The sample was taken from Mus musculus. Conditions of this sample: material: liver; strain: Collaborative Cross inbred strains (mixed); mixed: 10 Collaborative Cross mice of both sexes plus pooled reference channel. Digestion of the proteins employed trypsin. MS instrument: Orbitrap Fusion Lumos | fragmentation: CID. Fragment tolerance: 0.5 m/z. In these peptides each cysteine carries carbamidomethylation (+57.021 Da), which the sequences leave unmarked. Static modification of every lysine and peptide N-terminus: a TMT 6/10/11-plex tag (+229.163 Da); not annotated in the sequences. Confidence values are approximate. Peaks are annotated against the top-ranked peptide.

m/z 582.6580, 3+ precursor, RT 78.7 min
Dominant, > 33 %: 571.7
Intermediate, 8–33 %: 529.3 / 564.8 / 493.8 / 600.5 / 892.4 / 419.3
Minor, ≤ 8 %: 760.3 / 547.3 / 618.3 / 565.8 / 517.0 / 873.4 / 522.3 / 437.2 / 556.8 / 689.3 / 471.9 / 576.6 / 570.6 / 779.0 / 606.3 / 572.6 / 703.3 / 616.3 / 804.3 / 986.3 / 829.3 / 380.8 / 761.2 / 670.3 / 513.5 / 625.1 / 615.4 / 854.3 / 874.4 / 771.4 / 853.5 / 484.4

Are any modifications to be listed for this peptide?
No, nothing to report.

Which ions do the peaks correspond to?
529.3 = b7 2+, 564.8 = b8 2+, 493.8 = y9 2+ or b6 2+, 600.5 = b9 2+, 419.3 = y3, 547.3 = y4, 618.3 = y5, 689.3 = y6, 576.6 = p-H2O 3+

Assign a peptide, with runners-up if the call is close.
ICQELIAAAQPFR (near certain, 99%)

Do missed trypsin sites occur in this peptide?
None were missed.

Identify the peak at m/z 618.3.
Peak at m/z 618.3, assigned y5: the last 5 residues (AQPFR), charge 1+.

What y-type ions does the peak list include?
y3, y4, y5 and y6.